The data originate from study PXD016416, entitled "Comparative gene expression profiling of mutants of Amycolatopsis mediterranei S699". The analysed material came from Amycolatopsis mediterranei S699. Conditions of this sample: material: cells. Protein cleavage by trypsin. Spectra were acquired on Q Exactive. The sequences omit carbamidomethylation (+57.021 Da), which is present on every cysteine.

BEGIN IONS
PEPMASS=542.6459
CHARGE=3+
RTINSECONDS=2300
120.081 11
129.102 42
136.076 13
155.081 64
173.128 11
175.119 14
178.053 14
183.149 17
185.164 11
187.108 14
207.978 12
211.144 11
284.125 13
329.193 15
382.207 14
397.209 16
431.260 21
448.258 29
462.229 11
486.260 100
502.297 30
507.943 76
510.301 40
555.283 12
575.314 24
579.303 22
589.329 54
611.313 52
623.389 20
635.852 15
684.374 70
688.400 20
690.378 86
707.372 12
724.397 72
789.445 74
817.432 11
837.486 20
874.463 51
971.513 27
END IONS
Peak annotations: y7 690.38 | y8 789.45 | b7 724.40 | y6 589.33 | b6 611.31 | y1-H2O 129.10 | b10-H2O 2+ 510.30 | y5 502.30 | y4 431.26 | b8 837.49 | a2 187.11 | internal PGNI 382.21 | b7-NH3 707.37
Putative peptide: DVKPGNILVTSAGQVK (90%)
Elemental formula: C71H124N20O23
Theoretical neutral mass: 1624.9148 Da
Precursor mass error: +0.6 ppm
Intensity explained: 43%
Bond coverage: 7 of 15
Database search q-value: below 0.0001
Protein's organism: Amycolatopsis mediterranei
Measured neutral mass: 1624.916 Da
Order taken from the database: D1-N6, G13-K16
Apparently also in the isolation window: IPGELLDTAR, charge 2, m/z 542.80; its peaks: y1 175.12 | b2 211.14 | b4 397.21 | y4 462.23 | y5 575.31 | y6 688.40 | y8 874.46 | y9 971.51